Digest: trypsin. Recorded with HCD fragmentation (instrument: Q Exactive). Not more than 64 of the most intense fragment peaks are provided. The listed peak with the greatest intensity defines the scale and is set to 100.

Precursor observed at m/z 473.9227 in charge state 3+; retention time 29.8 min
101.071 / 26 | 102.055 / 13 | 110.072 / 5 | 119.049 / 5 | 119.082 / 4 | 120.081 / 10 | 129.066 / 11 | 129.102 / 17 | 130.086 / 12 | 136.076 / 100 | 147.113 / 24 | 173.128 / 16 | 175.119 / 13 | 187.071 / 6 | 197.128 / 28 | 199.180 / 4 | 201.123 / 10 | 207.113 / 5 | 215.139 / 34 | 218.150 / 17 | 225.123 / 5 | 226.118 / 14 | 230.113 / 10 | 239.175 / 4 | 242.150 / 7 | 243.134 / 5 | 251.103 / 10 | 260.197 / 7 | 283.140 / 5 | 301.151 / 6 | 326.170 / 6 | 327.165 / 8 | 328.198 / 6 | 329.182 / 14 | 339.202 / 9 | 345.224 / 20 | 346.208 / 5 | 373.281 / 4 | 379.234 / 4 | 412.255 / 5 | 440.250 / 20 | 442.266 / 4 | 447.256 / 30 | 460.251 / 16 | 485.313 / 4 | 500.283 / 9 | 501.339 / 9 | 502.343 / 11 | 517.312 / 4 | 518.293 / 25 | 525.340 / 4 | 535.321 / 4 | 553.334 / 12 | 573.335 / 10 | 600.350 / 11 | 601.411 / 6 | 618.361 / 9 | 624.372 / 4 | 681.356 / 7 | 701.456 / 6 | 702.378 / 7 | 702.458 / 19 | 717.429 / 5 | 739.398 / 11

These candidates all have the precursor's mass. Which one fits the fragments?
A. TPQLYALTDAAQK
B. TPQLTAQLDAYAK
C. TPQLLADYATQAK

Best fit: C
Number of matched b and y ions: 4 for A, 4 for B and 11 for C.

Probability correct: 99%
Peak annotations: 101.071 -> imm(Q) | 129.102 -> y1-H2O | 130.086 -> y1-NH3 | 136.076 -> imm(Y) | 147.113 -> y1 | 187.071 -> int AD | 201.123 -> y2-NH3 | 218.150 -> y2 | 226.118 -> int PQ | 230.113 -> int TQ | 242.150 -> int QL | 283.140 -> int ATQ-H2O | 301.151 -> int ATQ | 327.165 -> b3 | 328.198 -> y3-H2O | 329.182 -> y3-NH3 | 339.202 -> int PQL | 346.208 -> y3 | 412.255 -> a4 | 440.250 -> b4 | 447.256 -> y4 | 500.283 -> y5-H2O | 518.293 -> y5 | 525.340 -> a5 | 535.321 -> b5-H2O | 553.334 -> b5 | 624.372 -> b6 | 681.356 -> y6 | 739.398 -> b7